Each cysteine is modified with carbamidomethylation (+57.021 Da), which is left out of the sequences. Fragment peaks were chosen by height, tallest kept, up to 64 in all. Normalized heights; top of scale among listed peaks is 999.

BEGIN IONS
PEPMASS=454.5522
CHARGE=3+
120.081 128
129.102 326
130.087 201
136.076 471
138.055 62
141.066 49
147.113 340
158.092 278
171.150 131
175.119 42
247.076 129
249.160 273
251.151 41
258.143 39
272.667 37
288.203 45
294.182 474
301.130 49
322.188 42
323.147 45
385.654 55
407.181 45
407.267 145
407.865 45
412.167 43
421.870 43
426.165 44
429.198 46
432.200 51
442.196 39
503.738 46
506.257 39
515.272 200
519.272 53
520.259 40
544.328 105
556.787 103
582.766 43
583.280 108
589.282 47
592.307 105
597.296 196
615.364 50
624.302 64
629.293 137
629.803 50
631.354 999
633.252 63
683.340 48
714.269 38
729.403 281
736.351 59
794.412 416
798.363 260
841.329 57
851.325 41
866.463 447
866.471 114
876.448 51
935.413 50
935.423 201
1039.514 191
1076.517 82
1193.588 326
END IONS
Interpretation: NAM[+15.9949]YHNAHLFK (99%)
Modified residues: oxidation on M3 | Formula: C61H88N18O16S | Share of listed intensity explained: 43% | Bond coverage: 9 of 10 | Taxon: Trichoplusia ni | Precursor neutral mass: 1360.635 Da
What each peak is: y2 = 294.182, imm(Y) = 136.076, y7 = 866.463, y1 = 147.113, y1-H2O = 129.102, y6 = 729.403, a2 = 158.092, y1-NH3 = 130.087, y8++ = 515.272, y3 = 407.267, imm(F) = 120.081, y4 = 544.328, y10-CH4SO++ = 592.307, y10++ = 624.302, b5 = 633.252, y5 = 615.364, int(HNA) = 323.147, int(AHL) = 322.188, y4++ = 272.667

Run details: The study covers Spodoptera frugiperda and Trichoplusia ni. The protein sample was treated with trypsin for digestion. Where isotope peaks gave a fragment's charge, it was converted to its singly charged m/z.